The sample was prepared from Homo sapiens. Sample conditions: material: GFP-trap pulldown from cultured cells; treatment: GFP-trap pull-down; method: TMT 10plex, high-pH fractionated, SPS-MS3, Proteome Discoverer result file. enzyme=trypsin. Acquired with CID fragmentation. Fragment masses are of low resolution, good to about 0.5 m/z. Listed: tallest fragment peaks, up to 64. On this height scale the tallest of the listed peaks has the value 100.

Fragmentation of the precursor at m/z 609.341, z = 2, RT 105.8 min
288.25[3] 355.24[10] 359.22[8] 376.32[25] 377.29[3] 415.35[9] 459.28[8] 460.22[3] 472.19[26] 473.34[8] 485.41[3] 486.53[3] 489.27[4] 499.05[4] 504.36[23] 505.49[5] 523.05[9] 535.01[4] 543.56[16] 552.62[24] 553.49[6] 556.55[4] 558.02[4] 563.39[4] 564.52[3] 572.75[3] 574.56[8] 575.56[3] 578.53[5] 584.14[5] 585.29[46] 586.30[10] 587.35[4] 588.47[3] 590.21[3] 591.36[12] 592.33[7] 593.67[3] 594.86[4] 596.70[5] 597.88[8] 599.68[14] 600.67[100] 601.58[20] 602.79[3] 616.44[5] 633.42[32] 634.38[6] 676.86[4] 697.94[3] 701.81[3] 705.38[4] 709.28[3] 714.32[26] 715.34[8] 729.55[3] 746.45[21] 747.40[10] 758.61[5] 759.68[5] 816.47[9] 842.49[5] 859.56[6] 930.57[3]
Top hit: [Acetyl]-MNALLEQK[TMT6plex]
How sure: almost certain
Close rivals: nothing close
PTMs: acetylation on the N-terminus and a TMT 6/10/11-plex tag on K8
Molecular formula: C50[13C]4H93N12[15N]O16S
Theoretical neutral mass: 1216.6688 Da
Matched intensity: 59%
Organism: Homo sapiens
Observed mass: 1216.667 Da
Residues the ladder does not order: none
Matched peaks: p-H2O++ at 600.67, b5 at 585.29, y3 at 633.42, b6 at 714.32, b4 at 472.19, y1 at 376.32, y2 at 504.36, y4 at 746.45, b5 13C at 586.30, y4 13C at 747.40, y7++ at 523.05, b3 or y1-NH3 at 359.22, b6 13C at 715.34, b4 13C at 473.34, y5 at 859.56, y3 13C at 634.38, y2 13C at 505.49, y3-NH3 at 616.44, y1 13C at 377.29, y6 at 930.57, b2 at 288.25